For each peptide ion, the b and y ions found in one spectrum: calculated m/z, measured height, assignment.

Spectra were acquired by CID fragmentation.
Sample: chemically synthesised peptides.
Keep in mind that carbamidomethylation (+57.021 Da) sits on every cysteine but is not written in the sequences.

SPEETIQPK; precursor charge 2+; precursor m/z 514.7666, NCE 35
147.113 5 y1
185.092 133 b2
244.166 416 y2
293.682 21 y5^2
314.135 148 b3
358.203 12 y6^2
372.224 280 y3
422.724 51 y7^2
443.177 192 b4
471.251 999 y8^2
485.308 238 y4
544.225 96 b5
586.356 517 y5
657.309 106 b6
715.398 511 y6
785.368 303 b7
844.441 506 y7
882.420 12 b8
941.494 12 y8

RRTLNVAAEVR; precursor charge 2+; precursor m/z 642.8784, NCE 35
274.187 645 y2
313.210 67 b2
321.196 2 b5^2
403.230 11 y3
406.248 8 b7^2
414.257 2 b3
436.253 4 y8^2
441.767 29 b8^2
474.267 20 y4
506.288 154 b9^2
527.341 17 b4
545.304 44 y5
555.823 146 b10^2
564.828 999 y10^2
644.373 3 y6
740.453 9 b6
758.416 31 y7
811.490 18 b7
871.500 60 y8
882.527 96 b8
972.547 233 y9
1011.569 414 b9
1110.638 87 b10
1128.648 102 y10

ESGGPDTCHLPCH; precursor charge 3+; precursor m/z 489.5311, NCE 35
156.077 2 y1
207.084 1 y3^2
217.082 5 b2
263.626 2 y4^2
274.103 1 b3
316.107 2 y2
331.125 1 b4
332.155 21 y5^2
412.171 251 y6^2
413.160 42 y3
428.178 1 b5
462.694 261 y7^2
520.208 89 y8^2
526.244 11 y4
527.717 2 b10^2
543.205 3 b6
568.734 999 y9^2
576.243 1 b11^2
597.245 126 y10^2
656.258 3 b12^2
663.303 1 y5
669.272 4 y12^2
804.283 1 b8
924.381 3 y7

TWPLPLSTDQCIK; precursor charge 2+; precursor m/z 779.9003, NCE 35
260.197 34 y2
288.134 125 b2
385.187 30 b3
420.228 5 y3
426.200 1 y7^2
498.271 65 b4
531.268 185 y9^2
548.286 19 y4
595.324 1 b5
636.337 999 y11^2
663.313 9 y5
708.408 10 b6
729.376 11 y12^2
764.361 29 y6
795.440 7 b7
851.393 38 y7
896.488 8 b8
964.477 8 y8
1011.515 15 b9
1061.530 400 y9
1139.573 4 b10
1174.614 21 y10
1271.666 310 y11
1299.604 7 b11
1412.688 9 b12

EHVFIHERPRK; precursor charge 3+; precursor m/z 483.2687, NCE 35
147.113 2 y1
152.111 1 y2^2
257.126 1 b4^2
267.109 59 b2
278.688 24 y4^2
303.214 5 y2
313.668 1 b5^2
343.209 21 y5^2
366.177 42 b3
400.267 13 y3
411.738 189 y6^2
468.280 278 y7^2
513.246 6 b4
541.815 999 y8^2
556.368 11 y4
573.296 9 b9^2
591.349 606 y9^2
626.330 7 b5
651.347 360 b10^2
685.410 1 y5
763.389 2 b6
822.469 1 y6
892.431 2 b7
1145.585 1 b9

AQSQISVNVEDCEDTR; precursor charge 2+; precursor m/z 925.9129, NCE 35
276.167 47 y2
287.135 5 b3
391.194 41 y3
415.194 29 b4
512.206 2 y8^2
520.236 47 y4
528.278 95 b5
569.227 20 y9^2
615.310 45 b6
662.278 19 y11^2
680.267 233 y5
714.378 108 b7
718.820 32 y12^2
782.849 71 y13^2
795.294 246 y6
826.365 267 y14^2
828.421 37 b8
890.394 57 y15^2
1023.405 152 y8
1056.532 94 b10
1137.448 999 y9
1171.559 84 b11
1236.516 242 y10
1323.548 844 y11
1331.590 34 b12
1436.632 189 y12
1460.632 42 b13
1564.691 12 y13
1575.659 72 b14
1651.723 52 y14
1676.707 33 b15

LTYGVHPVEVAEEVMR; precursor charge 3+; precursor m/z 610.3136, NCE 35
175.119 14 y1
203.118 3 y3^2
215.139 346 b2
267.639 5 y4^2
306.159 129 y2
332.160 36 y5^2
367.679 141 y6^2
378.202 10 b3
384.706 4 b7^2
405.228 183 y3
417.213 68 y7^2
434.240 42 b8^2
435.224 31 b4
481.734 10 y8^2
498.761 101 b9^2
531.268 3 y9^2
534.270 485 y4
534.292 485 b5
548.295 254 b10^2
579.795 310 y10^2
583.814 328 b11^2
648.324 444 y11^2
648.335 444 b12^2
663.313 549 y5
671.351 65 b6
697.858 189 y12^2
712.856 215 b13^2
726.369 999 y13^2
734.350 357 y6
768.404 1 b7
833.419 110 y7
867.472 25 b8
962.461 124 y8
996.515 120 b9
1061.530 9 y9
1095.583 85 b10
1158.582 85 y10
1166.620 49 b11
1295.641 9 y11
1295.663 9 b12
1424.706 3 b13
1451.731 1 y13

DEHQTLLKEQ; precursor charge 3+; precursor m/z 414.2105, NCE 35
147.076 207 y1
191.572 1 b3^2
245.077 43 b2
255.601 3 b4^2
259.153 88 y4^2
276.119 14 y2
306.125 75 b5^2
315.695 48 y5^2
362.667 497 b6^2
366.219 83 y6^2
382.136 45 b3
404.214 154 y3
419.209 23 b7^2
430.248 12 y7^2
483.256 20 b8^2
498.777 182 y8^2
510.194 45 b4
517.298 999 y4
611.242 144 b5
630.382 58 y5
724.326 59 b6
731.430 2 y6
837.410 13 b7
965.505 2 b8

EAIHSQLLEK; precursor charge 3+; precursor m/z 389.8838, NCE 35
147.113 243 y1
195.123 142 y3^2
201.087 34 b2
226.119 14 b4^2
251.665 281 y4^2
276.155 297 y2
314.171 9 b3
315.695 226 y5^2
333.664 11 b6^2
359.211 411 y6^2
389.239 28 y3
390.206 25 b7^2
427.740 983 y7^2
451.230 6 b4
484.282 159 y8^2
502.324 999 y4
511.269 7 b9^2
538.262 53 b5
630.382 13 y5
666.321 14 b6
717.414 11 y6
779.405 1 b7